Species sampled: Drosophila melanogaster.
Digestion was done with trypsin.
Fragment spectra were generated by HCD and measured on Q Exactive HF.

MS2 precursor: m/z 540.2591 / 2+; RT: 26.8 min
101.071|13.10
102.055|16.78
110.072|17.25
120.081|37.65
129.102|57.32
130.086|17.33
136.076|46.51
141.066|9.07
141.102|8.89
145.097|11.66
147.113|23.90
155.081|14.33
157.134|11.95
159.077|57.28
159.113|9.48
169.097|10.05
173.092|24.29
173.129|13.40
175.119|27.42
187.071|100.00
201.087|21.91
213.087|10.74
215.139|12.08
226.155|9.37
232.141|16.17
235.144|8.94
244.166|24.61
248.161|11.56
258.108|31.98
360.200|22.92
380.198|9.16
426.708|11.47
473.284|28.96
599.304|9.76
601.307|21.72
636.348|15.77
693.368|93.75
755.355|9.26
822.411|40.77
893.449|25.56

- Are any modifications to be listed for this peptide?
  None.

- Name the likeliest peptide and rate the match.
  DAAEGYIQGR
Reliability: 0.99

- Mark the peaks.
  Imm-Q = 101.071 | Imm-E = 102.055 | Imm-Y = 136.076 | a2 = 159.077 | internal AE-CO = 173.092 | y1 = 175.119 | b2 = 187.071 | internal AE = 201.087 | y2 = 232.141 | b3 = 258.108 | y3 = 360.200 | y4 = 473.284 | y5 = 636.348 | y6 = 693.368 | y7 = 822.411 | y8 = 893.449

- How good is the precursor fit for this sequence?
  The expected m/z is 540.2594, making the error -0.6 ppm.

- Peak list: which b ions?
  b2 and b3.